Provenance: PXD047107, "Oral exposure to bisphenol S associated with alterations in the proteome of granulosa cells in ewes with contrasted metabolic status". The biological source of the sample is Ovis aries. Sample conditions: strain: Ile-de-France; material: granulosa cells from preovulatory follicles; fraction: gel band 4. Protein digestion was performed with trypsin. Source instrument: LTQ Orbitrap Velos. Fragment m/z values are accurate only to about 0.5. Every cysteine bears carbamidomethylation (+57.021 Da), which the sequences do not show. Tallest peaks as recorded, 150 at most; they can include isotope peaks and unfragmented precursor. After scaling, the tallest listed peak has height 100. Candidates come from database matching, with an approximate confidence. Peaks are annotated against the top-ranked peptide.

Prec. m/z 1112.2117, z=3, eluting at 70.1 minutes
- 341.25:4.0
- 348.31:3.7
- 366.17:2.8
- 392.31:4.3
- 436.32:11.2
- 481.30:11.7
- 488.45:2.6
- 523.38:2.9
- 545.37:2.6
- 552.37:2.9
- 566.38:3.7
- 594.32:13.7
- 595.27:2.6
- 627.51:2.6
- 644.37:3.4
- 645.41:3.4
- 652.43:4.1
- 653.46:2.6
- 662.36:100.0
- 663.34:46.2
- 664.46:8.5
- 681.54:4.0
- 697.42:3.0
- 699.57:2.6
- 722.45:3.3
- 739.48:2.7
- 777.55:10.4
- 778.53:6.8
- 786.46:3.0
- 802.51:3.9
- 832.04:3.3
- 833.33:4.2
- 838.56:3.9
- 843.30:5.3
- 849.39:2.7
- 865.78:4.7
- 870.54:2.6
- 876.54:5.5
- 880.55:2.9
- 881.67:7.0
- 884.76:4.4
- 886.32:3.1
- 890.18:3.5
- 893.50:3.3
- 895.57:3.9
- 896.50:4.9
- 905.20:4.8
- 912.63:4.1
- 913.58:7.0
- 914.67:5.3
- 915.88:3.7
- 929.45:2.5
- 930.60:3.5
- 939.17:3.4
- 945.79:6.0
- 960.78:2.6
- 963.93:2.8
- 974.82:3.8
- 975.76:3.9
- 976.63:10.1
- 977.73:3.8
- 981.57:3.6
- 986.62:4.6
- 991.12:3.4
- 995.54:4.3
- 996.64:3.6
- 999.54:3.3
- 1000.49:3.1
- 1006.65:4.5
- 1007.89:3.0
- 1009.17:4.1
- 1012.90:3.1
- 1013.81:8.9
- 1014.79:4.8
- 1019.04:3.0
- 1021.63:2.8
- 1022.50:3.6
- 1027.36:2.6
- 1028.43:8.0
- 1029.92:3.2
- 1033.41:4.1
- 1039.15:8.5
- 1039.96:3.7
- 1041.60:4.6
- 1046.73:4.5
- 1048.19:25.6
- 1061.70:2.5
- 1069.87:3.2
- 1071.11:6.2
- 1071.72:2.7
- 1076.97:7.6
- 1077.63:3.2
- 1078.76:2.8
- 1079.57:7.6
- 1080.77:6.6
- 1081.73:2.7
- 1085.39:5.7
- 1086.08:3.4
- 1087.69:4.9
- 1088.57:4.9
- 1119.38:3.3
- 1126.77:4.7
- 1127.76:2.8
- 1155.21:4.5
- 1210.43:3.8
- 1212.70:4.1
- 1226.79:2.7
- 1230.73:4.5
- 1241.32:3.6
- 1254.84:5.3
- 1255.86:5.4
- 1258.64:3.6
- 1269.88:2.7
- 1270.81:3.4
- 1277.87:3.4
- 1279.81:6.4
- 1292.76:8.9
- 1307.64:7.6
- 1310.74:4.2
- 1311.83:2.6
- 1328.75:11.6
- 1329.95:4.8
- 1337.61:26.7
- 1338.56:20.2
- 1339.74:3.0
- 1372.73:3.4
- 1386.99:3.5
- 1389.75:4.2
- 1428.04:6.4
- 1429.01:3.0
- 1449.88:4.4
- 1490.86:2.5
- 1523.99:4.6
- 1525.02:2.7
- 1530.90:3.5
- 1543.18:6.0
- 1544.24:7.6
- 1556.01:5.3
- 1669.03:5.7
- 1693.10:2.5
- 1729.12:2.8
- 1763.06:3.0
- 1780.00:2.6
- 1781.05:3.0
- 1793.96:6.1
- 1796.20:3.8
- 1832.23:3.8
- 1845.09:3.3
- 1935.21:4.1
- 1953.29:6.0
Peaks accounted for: 436.32 y3 +NFR | 662.36 y5 +PE | 777.55 y6 +D | 876.54 y7 +V | 1254.84 y10 +KLH | 1780.00 y14 | 366.17 b3 +HLD | 481.30 b4 +D | 594.32 b5 +L | 722.45 b6 +K | 880.55 b8 +GT | 1226.79 b11 +FAQ | 1669.03 b15 | 1337.61 b23++ | 644.37 y5-H2O | 645.41 y5-NH3 | 995.54 y8-H2O | 595.27 b5 M+1 | 663.34 y5 M+1 | 1781.05 y14 M+1
Likeliest peptide: HLDDLKGTFAQLSELHCDKLHVDPENFR (0.90)
Mods: only the fixed ones | Precursor mass error: -2.0 ppm | Bonds covered: 13 of 27 | Neutral mass: 3333.613 Da | Stretches of unproven order: H1-D3, G7-T8, F9-Q11, L12-E14, H16-D18, K19-H21, P24-E25, N26-R28